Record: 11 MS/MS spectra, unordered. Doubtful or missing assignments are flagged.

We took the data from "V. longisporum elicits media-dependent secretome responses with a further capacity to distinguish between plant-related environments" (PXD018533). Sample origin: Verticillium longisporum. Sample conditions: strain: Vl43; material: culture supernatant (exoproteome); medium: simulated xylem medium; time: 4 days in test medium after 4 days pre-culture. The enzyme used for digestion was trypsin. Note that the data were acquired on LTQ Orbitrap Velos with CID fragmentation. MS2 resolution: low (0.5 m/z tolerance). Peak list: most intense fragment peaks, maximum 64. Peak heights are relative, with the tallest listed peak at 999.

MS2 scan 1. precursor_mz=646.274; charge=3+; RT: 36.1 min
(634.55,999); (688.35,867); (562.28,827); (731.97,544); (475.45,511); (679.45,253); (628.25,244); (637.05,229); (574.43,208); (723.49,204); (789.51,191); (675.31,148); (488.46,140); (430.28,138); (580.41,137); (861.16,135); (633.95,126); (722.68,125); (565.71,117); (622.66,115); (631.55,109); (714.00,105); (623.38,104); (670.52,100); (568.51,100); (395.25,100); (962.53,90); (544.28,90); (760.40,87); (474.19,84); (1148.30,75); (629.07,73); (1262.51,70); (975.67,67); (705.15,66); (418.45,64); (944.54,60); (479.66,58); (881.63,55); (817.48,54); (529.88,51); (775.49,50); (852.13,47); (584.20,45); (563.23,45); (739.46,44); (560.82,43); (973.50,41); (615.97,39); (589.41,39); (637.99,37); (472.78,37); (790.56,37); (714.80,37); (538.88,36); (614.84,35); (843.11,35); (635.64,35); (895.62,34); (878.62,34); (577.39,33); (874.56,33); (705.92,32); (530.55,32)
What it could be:
#1 ESPC[Carbamidomethyl]GDNTTWNLSGN[Deamidated]GAR (confidence 90%)
Modified residues: carbamidomethylation on C4 and deamidation on N15
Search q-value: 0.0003
Precursor neutral mass: 1935.800 Da
Assignments: 395.25 = y8++, 474.19 = b4, 475.45 = y5, 488.46 = y9++, 538.88 = y10++, 544.28 = y6-H2O, 562.28 = y6, 563.23 = y6 13C, 565.71 = b10-H2O++, 580.41 = y11-H2O++, 589.41 = y11++, 622.66 = b11-H2O++, 628.25 = b6-H2O, 629.07 = b6-H2O 13C, 675.31 = y7, 679.45 = b12-H2O++, 688.35 = b12++, 731.97 = b13++, 760.40 = b7 or b14++, 789.51 = y8, 790.56 = y8 13C, 861.16 = y16++ or b8, 962.53 = b9, 975.67 = y9, 1262.51 = b11

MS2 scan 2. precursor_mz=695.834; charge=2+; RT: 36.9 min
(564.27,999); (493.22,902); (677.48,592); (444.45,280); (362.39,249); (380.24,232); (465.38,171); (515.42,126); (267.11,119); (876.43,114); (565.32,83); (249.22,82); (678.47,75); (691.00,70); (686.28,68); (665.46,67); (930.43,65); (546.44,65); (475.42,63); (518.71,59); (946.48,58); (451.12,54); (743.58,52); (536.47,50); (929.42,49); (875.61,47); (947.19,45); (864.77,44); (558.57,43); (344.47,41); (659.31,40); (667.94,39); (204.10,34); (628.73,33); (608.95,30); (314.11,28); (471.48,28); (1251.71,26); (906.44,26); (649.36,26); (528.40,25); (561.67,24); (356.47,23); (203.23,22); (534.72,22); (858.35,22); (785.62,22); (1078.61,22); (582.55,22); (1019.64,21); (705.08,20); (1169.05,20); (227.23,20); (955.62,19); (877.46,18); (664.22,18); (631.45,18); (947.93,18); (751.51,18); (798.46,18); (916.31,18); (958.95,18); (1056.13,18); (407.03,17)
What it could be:
#1 ANADLYN[Deamidated]LAPGDR (confidence 70%)
#2 AN[Deamidated]ADLYNLAPGDR (confidence 5%)
#3 something else (confidence 25%)
Same sequence; the site is what is uncertain.
Precursor neutral mass: 1389.653 Da
Assignments for the leading candidate: 444.45 = y4, 515.42 = y5, 631.45 = b6-NH3, 743.58 = y7, 876.43 = b8, 877.46 = b8 13C, 906.44 = y8, 930.43 = b9-NH3, 1019.64 = y9

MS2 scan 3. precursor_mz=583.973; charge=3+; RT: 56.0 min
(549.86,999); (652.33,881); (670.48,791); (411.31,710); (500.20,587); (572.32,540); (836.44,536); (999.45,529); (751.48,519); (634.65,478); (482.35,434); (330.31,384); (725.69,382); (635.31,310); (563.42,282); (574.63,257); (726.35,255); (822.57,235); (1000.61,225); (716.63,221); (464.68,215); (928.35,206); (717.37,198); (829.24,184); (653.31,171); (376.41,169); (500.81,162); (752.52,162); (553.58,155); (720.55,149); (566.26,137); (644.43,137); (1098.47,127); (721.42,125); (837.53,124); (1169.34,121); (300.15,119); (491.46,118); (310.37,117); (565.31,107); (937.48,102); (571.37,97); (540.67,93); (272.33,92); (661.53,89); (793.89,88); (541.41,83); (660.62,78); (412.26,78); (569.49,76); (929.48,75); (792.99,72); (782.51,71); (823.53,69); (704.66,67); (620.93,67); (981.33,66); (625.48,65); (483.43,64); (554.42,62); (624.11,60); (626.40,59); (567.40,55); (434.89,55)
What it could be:
#1 WLTDPTDVAVAVATYK (confidence 99%)
Modified residues: none
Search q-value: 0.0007
Precursor neutral mass: 1748.897 Da
Termini: one end was not made by the enzyme
Assignments: 272.33 = a2, 300.15 = b2, 310.37 = y2, 376.41 = y7++, 411.31 = y3, 412.26 = y3 13C, 464.68 = b8++, 482.35 = y4, 483.43 = y4 13C, 491.46 = b9-H2O++, 500.20 = b9++, 549.86 = b10++, 563.42 = y5-H2O, 569.49 = y11++, 634.65 = b12++, 652.33 = y6, 653.31 = y6 13C, 661.53 = b13-H2O++, 670.48 = b13++, 725.69 = y14++, 751.48 = y7, 752.52 = y7 13C, 782.51 = y15++, 822.57 = y8, 823.53 = y8 13C, 829.24 = b7, 928.35 = b8, 929.48 = b8 13C, 999.45 = b9, 1000.61 = b9 13C, 1098.47 = b10

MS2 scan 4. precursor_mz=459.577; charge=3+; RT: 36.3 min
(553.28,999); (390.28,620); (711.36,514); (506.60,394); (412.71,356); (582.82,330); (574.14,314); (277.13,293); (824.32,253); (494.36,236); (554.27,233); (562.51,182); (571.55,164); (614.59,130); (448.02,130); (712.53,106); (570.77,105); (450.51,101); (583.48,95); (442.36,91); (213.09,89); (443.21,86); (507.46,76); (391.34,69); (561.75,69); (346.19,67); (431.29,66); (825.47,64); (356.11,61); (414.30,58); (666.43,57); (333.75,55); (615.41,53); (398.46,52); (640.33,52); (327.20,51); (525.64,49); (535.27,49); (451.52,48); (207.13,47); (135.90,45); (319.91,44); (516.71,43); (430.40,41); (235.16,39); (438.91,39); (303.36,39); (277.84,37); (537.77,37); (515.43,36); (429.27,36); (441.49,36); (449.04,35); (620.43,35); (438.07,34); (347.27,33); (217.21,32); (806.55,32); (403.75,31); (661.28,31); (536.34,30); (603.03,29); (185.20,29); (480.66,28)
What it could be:
#1 VINPTN[Deamidated]ALYSQR (confidence 85%)
#2 VIN[Deamidated]PTNALYSQR (confidence 10%)
Same sequence; the site is what is uncertain.
Modified residues: deamidation on N6
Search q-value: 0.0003
Precursor neutral mass: 1375.709 Da
Assignments for the leading candidate: 185.20 = a2, 213.09 = b2, 277.13 = y4++, 327.20 = b3, 390.28 = y3, 391.34 = y3 13C, 412.71 = b8++, 494.36 = b9++, 535.27 = y4-H2O, 553.28 = y4, 554.27 = y4 13C, 582.82 = y10++, 640.33 = b6, 666.43 = y5, 711.36 = b7, 712.53 = b7 13C, 824.32 = b8, 825.47 = b8 13C

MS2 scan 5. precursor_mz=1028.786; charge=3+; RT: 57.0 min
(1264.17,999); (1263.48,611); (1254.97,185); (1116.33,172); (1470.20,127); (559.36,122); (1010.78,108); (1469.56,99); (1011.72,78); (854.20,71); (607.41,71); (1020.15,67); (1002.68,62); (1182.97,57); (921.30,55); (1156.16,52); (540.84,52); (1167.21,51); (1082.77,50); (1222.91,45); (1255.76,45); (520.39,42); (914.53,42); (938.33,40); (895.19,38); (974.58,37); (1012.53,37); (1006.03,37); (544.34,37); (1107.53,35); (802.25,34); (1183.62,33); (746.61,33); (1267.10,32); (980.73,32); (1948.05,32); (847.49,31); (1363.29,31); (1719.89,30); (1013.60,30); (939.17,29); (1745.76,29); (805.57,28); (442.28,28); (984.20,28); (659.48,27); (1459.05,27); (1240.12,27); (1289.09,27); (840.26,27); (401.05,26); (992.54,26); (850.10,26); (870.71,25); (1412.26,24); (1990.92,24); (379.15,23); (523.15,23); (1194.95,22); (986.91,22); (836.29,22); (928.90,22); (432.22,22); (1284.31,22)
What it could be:
#1 VSSN[Deamidated]GLPPTPDQELC[Carbamidomethyl]EC[Carbamidomethyl]MFNSLSC[Carbamidomethyl]NVK (confidence 60%)
#2 something else (confidence 40%)
Precursor neutral mass: 3083.336 Da
Assignments: 520.39 = y4, 559.36 = b6, 607.41 = y5, 1082.77 = b19++, 1116.33 = y18++, 1254.97 = y21-H2O++ or y21-NH3++, 1263.48 = y21++, 1363.29 = b24++, 1469.56 = b26++

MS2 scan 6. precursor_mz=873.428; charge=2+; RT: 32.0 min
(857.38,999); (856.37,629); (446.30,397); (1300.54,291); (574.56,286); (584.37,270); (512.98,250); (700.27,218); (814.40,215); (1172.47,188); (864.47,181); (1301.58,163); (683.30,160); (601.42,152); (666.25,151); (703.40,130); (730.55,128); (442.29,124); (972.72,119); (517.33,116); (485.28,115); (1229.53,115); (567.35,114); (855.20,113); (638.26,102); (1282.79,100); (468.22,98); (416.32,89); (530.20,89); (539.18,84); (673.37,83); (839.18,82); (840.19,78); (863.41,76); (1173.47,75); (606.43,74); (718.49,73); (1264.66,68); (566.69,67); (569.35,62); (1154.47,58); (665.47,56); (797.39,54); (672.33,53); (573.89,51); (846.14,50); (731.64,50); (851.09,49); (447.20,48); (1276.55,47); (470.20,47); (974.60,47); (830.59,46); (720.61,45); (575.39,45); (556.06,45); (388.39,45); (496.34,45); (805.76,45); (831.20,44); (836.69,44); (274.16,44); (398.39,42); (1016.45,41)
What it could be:
#1 GVTVLESSGDAGVGAPC[Propionamide]R (confidence 40%)
#2 something else (confidence 60%)
Precursor neutral mass: 1744.841 Da
Assignments: 442.29 = a5, 446.30 = y3, 447.20 = y3 13C, 470.20 = b5, 517.33 = y4, 574.56 = y12++ or y5, 673.37 = y6, 730.55 = y7, 731.64 = y7 13C, 830.59 = b9, 864.47 = precursor-H2O++, 1016.45 = b11, 1172.47 = b13, 1173.47 = b13 13C, 1229.53 = b14, 1276.55 = y13, 1282.79 = b15-H2O, 1300.54 = b15, 1301.58 = b15 13C

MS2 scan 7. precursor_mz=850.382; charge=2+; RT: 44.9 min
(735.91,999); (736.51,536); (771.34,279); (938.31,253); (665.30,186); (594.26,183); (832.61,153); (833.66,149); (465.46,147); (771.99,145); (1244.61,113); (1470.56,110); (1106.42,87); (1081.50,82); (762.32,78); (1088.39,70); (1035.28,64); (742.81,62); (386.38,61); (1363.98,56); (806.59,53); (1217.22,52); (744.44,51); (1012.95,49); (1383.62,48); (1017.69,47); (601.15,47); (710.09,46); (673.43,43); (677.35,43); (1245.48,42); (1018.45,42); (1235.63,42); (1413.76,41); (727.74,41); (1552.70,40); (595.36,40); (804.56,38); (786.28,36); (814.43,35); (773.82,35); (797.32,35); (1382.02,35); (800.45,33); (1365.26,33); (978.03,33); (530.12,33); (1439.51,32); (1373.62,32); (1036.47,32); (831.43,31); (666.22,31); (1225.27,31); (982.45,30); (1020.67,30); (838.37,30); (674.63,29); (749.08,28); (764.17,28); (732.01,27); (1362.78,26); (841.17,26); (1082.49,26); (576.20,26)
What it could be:
#1 ASAPEYE[Methyl]SWAEFGNK (confidence 90%)
Modified residues: methylation on E7
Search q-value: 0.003
Precursor neutral mass: 1698.749 Da
Assignments: 465.46 = y4, 576.20 = y5-H2O, 594.26 = y5, 595.36 = y5 13C, 601.15 = b6-H2O, 665.30 = y6, 666.22 = y6 13C, 735.91 = y12++, 744.44 = b7-H2O, 762.32 = b7, 771.34 = y13++, 831.43 = b8-H2O, 938.31 = y8, 1035.28 = b9, 1036.47 = b9 13C, 1081.50 = y9, 1082.49 = y9 13C, 1088.39 = b10-H2O, 1106.42 = b10, 1235.63 = b11, 1244.61 = y10, 1245.48 = y10 13C, 1373.62 = y11, 1439.51 = b13, 1470.56 = y12

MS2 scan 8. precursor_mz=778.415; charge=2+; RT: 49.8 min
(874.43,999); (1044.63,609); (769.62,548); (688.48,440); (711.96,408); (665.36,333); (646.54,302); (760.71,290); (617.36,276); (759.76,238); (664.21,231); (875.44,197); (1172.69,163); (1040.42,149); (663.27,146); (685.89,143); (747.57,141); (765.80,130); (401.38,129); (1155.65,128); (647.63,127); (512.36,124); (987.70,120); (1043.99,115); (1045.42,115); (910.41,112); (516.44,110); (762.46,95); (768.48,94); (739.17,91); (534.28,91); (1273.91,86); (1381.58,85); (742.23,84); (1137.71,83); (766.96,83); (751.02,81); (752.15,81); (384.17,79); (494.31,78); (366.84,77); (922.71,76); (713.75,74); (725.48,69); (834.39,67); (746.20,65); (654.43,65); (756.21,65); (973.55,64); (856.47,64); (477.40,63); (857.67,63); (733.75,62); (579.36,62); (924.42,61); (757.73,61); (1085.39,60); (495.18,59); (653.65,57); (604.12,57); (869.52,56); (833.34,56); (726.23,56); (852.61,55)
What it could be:
#1 PANTQGIWATDLLR (confidence 99%)
Modified residues: none
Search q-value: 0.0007
Precursor neutral mass: 1554.815 Da
Termini: one end was not made by the enzyme
Assignments: 384.17 = b4, 401.38 = y3, 512.36 = b5, 516.44 = y4, 617.36 = y5, 654.43 = a7, 665.36 = b7-NH3, 688.48 = y6, 769.62 = precursor-H2O++, 856.47 = y7-H2O, 874.43 = y7, 875.44 = y7 13C, 987.70 = y8, 1044.63 = y9, 1155.65 = b11, 1172.69 = y10

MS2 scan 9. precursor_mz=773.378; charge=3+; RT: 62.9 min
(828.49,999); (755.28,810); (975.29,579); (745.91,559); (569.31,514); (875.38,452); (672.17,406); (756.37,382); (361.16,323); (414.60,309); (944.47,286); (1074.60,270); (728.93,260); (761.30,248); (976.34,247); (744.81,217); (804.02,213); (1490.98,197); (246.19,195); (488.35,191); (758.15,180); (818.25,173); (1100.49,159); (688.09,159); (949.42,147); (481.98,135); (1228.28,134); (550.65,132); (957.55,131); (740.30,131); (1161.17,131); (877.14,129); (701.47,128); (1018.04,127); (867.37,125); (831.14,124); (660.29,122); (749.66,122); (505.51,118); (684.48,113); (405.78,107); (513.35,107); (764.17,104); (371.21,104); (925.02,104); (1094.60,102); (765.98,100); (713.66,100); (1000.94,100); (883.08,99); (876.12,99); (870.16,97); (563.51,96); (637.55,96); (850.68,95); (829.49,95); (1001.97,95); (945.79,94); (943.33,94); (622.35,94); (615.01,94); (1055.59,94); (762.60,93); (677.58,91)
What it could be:
#1 AVIDAVDFIGVNEFPYYE[Methyl]DK (confidence 70%)
#2 AVIDAVDFIGVNEFPYYED[Methyl]K (confidence 15%)
#3 something else (confidence 15%)
Same sequence; the site is what is uncertain.
Precursor neutral mass: 2317.112 Da
Assignments for the leading candidate: 371.21 = a4, 414.60 = y6++, 488.35 = y7++, 550.65 = b11++, 569.31 = b6, 672.17 = b13++, 684.48 = b7, 688.09 = y11++, 744.81 = y12++, 745.91 = b14++, 818.25 = y13++, 828.49 = y6, 829.49 = y6 13C, 875.38 = y14++, 876.12 = b16++, 925.02 = y15++, 944.47 = b9, 957.55 = b17++ or y7-H2O, 975.29 = y7, 976.34 = y7 13C, 1018.04 = y17++, 1074.60 = y18++, 1100.49 = b11

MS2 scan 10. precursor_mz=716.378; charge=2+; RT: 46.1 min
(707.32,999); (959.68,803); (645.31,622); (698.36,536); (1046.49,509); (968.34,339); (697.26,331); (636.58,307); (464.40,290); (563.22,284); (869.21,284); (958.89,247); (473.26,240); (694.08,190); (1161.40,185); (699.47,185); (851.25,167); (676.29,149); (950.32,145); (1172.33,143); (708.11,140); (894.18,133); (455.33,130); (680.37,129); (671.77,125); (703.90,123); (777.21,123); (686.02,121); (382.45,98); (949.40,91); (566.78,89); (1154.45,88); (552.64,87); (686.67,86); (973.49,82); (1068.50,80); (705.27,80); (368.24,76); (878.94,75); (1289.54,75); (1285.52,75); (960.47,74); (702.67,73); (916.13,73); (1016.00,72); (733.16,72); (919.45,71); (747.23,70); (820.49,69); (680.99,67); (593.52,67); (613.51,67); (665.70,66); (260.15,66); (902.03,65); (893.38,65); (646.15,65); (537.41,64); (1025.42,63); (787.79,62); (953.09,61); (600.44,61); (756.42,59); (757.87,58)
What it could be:
#1 AAAGN[Deamidated]SPDAIVGFIK (confidence 98%)
Modified residues: deamidation on N5
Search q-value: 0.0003
Precursor neutral mass: 1430.741 Da
Assignments: 260.15 = y2, 464.40 = y4, 473.26 = b6, 563.22 = y5, 645.31 = y13++, 671.77 = y14-H2O++, 676.29 = y6, 680.99 = y14++, 707.32 = precursor-H2O++, 747.23 = y7, 756.42 = b9, 851.25 = b10-H2O, 869.21 = b10, 950.32 = b11-H2O, 959.68 = y9, 968.34 = b11, 1025.42 = b12, 1046.49 = y10, 1154.45 = b13-H2O, 1161.40 = y11, 1172.33 = b13, 1285.52 = b14, 1289.54 = y13

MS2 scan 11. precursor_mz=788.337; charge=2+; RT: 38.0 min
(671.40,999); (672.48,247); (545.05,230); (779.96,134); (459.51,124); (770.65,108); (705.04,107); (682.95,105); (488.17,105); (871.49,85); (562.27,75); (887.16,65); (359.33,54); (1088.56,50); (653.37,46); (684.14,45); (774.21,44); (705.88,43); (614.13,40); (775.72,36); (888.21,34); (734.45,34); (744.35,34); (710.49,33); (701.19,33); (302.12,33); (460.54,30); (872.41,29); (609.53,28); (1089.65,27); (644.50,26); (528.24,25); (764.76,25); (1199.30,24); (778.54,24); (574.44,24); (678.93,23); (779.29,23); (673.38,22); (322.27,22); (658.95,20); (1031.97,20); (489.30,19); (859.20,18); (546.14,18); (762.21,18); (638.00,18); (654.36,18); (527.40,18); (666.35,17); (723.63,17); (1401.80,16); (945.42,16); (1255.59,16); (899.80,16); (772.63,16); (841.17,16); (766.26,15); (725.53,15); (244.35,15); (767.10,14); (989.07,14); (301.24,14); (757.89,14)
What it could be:
#1 FN[Ammonia-loss]GGEGC[Carbamidomethyl]SIPDHFR (confidence 70%)
#2 something else (confidence 30%)
Precursor neutral mass: 1574.659 Da
Assignments: 302.12 = b3, 322.27 = y2, 359.33 = b4, 459.51 = y3, 460.54 = y3 13C, 488.17 = b5, 489.30 = b5 13C, 528.24 = b6-NH3, 545.05 = b6 or y9++, 574.44 = y4, 609.53 = y10++, 653.37 = y5-H2O, 671.40 = y5, 672.48 = y5 13C, 705.04 = b7, 705.88 = b7 13C, 774.21 = b8-H2O, 871.49 = y7, 872.41 = y7 13C, 1088.56 = y9, 1089.65 = y9 13C